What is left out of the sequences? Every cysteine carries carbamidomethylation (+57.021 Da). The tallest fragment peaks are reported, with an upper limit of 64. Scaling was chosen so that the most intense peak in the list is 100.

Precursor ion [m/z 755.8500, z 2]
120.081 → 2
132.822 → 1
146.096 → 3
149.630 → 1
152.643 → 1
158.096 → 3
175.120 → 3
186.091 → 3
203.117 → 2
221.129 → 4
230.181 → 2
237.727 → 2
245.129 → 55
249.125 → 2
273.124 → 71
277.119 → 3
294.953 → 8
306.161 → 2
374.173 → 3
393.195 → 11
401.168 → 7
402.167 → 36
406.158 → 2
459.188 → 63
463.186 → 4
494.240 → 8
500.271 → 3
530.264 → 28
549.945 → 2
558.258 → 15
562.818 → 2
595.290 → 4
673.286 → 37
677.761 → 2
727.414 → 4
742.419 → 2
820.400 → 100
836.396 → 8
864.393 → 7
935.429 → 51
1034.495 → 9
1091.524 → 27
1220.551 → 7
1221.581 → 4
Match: (ac)-TFEGVDPQTTSMR
Confidence: 99%
Monoisotopic mass: 1509.6770 Da
Backbone bonds with an ion: 10 of 12
From protein: Rab GDP dissociation inhibitor alpha (GDI1, P31150)
Location: 157-169
Protein's organism: Homo sapiens
Stretches of unproven order: T1-F2, P7-Q8
Ions assigned: 175.120 -> y1; 306.161 -> y2; 393.195 -> y3; 494.240 -> y4; 595.290 -> y5; 820.400 -> y7; 935.429 -> y8; 1034.495 -> y9; 1091.524 -> y10; 1220.551 -> y11; 273.124 -> b2-H2O; 402.167 -> b3-H2O; 459.188 -> b4-H2O; 558.258 -> b5-H2O; 673.286 -> b6-H2O; 249.125 -> int. FE-CO; 277.119 -> int. FE; 401.168 -> int. EGVD; 120.081 -> imm. F

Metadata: The sample under study is from Homo sapiens. Digestion was done with trypsin. Fragmentation was carried out by HCD.